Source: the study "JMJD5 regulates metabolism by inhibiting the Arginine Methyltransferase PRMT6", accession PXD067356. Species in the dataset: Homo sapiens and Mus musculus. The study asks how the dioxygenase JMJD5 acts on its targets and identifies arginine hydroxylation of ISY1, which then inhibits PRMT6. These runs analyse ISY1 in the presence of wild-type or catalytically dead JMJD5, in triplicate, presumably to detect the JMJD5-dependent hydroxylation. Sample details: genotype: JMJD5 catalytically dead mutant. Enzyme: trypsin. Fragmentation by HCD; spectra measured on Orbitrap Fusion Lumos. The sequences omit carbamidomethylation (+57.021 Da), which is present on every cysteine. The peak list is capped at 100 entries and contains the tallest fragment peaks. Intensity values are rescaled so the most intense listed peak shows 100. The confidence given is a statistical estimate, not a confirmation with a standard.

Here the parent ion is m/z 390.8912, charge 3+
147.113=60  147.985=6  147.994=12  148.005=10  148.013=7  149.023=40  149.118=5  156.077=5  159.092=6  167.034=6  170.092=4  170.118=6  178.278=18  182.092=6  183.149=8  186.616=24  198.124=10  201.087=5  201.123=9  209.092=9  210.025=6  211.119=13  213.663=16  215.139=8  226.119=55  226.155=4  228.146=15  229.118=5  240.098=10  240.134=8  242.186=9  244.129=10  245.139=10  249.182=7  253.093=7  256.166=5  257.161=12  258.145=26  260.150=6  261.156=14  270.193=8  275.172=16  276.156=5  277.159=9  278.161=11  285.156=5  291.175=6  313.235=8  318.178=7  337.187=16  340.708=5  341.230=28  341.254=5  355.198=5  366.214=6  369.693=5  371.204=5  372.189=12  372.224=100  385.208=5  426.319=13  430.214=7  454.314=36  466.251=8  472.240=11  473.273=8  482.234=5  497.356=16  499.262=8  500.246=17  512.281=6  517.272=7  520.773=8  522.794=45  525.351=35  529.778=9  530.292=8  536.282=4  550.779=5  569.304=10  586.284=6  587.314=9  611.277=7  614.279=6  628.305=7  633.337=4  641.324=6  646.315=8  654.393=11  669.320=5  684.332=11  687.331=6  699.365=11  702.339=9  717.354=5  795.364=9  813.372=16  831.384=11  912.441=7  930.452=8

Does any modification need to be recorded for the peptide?
No modifications to list.

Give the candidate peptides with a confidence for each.
1. ARLLAEQQNK - 99%

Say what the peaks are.
  147.113 y1
  261.156 y2
  517.272 y4
  646.315 y5
  717.354 y6
  228.146 b2
  341.230 b3
  454.314 b4
  525.351 b5
  654.393 b6
  244.129 y2-NH3
  371.204 y3-H2O
  372.189 y3-NH3
  499.262 y4-H2O
  500.246 y4-NH3
  628.305 y5-H2O
  211.119 b2-NH3
  313.235 a3
  426.319 a4
  497.356 a5

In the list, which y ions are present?
y1, y2, y4, y5 and y6.

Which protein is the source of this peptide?
Splicing factor C9orf78 (C9orf78, Q9NZ63, Homo sapiens), residues 195 to 204; the same sequence is also encoded elsewhere (other genes: 1).